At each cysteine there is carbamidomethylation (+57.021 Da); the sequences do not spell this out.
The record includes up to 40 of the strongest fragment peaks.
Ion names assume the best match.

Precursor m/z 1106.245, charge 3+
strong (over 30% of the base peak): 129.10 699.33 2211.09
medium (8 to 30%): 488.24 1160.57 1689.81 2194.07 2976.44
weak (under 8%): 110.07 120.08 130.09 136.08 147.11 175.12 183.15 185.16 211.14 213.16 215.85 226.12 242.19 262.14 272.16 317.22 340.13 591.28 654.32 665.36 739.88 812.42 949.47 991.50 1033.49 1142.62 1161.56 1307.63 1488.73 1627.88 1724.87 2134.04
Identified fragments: y1 147.11 | y2 262.14 | y4 488.24 | y6 699.33 | y7 812.42 | y8 949.47 | y10 1160.57 | y11 1307.63 | y11(2+) 654.32 | y15 1689.81 | y28 2976.44 | y28(2+) 1488.73 | b2 213.16 | b16 1627.88 | y1-H2O 129.10 | y1-NH3 130.09 | b4-NH3(2+) 211.14 | a2 185.16 | imm. H 110.07 | imm. F 120.08
ID: VLKPLGAVTSGSQFLEPDGLFPNHIPNPEDK [90%]
Share of listed intensity explained: 53%
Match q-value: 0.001
Protein: phosphoglucomutase (alpha-D-glucose-1,6-bisphosphate-dependent) (LOC100845876, I1GUT5)
Organism: Brachypodium distachyon
Observed mass: 3315.713 Da

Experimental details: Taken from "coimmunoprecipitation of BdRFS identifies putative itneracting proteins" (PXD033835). The sample analysed here came from Brachypodium distachyon. Experimental condition: material: leaf; health: healthy; extract: co-immunoprecipitation eluate, in-gel trypsin digest. Enzyme: trypsin. The peptides were measured on Q Exactive HF. Peaks come from MaxQuant's processed lists, in which most multiply charged fragments are given as 1+.